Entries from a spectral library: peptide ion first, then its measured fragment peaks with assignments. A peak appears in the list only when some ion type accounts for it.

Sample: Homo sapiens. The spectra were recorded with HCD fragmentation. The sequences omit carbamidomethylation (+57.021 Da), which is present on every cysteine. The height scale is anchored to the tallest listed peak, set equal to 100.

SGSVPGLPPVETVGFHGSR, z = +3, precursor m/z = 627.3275
145.061 3 b2
155.082 11 internal-PG
204.097 1 a3
214.082 17 b3-H2O
232.093 14 b3
268.165 8 internal-PGL
294.181 2 internal-PPV
303.166 4 a4
313.151 10 b4-H2O
319.172 2 y3
326.170 1 internal-PVE
331.161 2 b4
365.219 4 internal-PGLP
423.221 3 internal-PPVE
456.231 2 y4
544.779 1 y10++
580.309 2 b7-H2O
593.305 10 y11++
603.300 2 y5
632.824 3 y12-H2O++
633.328 3 y12-H2O++ isotope
641.830 100 y12++
660.320 7 y6
698.369 2 y13++
759.396 2 y7
775.410 16 y15++
860.434 5 y8
989.480 6 y9
1088.547 2 y10
1185.599 11 y11
1282.655 8 y12
Confidence: 0.99

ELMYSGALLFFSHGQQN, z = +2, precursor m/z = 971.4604
136.075 21 imm(Y)
215.139 59 a2
225.122 15 b2-H2O
243.132 100 b2
261.121 14 y2
356.162 30 b3-H2O
374.173 50 b3
583.256 30 y5
670.284 24 y6
817.354 73 y7
947.401 23 y8-NH3
964.424 87 y8
1077.505 89 y9
1318.649 57 y12
Confidence: 0.99